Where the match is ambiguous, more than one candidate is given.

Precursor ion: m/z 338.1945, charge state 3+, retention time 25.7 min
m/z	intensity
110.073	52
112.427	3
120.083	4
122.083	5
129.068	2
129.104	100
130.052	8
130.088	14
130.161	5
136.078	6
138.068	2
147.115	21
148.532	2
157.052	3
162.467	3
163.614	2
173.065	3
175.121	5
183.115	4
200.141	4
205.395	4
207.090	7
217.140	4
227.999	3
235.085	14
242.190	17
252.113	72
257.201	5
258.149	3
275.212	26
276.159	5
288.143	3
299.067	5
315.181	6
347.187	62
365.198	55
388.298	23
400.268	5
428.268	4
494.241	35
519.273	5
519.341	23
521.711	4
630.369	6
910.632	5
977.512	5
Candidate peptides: {"HNLEMLKK": 0.99}
Elemental formula: C44H77N13O12S
Matched intensity: 80%
Backbone bonds with an ion: 6 of 7
Precursor neutral mass: 1011.562 Da
Residues the ladder does not order: H1-N2
Peak assignments: H immonium 110.073, y1-H2O 129.104, y1-NH3 130.088, y1 147.115, b2-NH3 235.085, internal LK 242.190, b2 252.113, y2-H2O 257.201, y2 275.212, b3-H2O 347.187, b3 365.198, y3 388.298, b4 494.241, y4 519.341, y5-H2O 630.369

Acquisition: The sample was sourced from Homo sapiens. The peptides come from proteins digested with trypsin. Fragmented using HCD.